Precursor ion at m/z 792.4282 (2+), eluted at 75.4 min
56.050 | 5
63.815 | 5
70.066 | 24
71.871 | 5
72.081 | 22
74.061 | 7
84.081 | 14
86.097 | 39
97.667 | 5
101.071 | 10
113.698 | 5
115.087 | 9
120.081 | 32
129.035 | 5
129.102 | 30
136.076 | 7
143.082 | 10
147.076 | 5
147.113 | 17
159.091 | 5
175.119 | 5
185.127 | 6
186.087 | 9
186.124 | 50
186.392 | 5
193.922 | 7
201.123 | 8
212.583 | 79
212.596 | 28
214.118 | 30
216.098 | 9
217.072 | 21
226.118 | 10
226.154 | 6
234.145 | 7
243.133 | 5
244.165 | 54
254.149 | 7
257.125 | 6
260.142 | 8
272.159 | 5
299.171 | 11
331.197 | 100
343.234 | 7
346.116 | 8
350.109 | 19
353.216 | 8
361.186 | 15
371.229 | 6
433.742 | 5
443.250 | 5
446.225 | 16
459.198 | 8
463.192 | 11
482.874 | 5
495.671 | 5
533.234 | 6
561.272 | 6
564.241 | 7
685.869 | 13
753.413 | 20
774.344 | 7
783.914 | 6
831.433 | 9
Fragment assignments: 147.113 -> y1 +K, 234.145 -> y2 +S, 331.197 -> y3 +P, 446.225 -> y4 +D, 753.413 -> y7 +PPI, 685.869 -> y13++, 214.118 -> b2 +NV, 361.186 -> b3 +F, 533.234 -> b5 +GD, 831.433 -> b8 +GKL, 129.102 -> y1-H2O, 186.124 -> a2, 783.914 -> precursor-NH3++, 70.066 -> P immonium, 72.081 -> V immonium, 84.081 -> K-NH3 immonium, 86.097 -> L/I immonium, 120.081 -> F immonium
Best hit: NVFGDGKLPPIDPSK
Confidence in the match: firm
Elemental formula: C72H114N18O22
Calculated mass: 1582.8355 Da
Precursor error: +4.0 ppm
Explained intensity: 48%
Cleavages seen: 8 of 14
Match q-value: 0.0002
From protein: Citrate synthase (CNAG_00061, J9VHV5)
Location: 219-233
Measured neutral mass: 1582.842 Da
Order not shown by the fragments: N1-V2, G4-D5, G6-L8, P9-I11

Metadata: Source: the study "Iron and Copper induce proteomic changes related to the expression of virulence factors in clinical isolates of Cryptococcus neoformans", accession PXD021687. Sample organism: Cryptococcus neoformans VNI. Sample details: strain: clinical isolate 2807 (VNI); material: cytoplasmic protein extract of yeast cells; medium: minimal medium. Cleavage enzyme: trypsin. Mass spectrometer used: Q Exactive HF.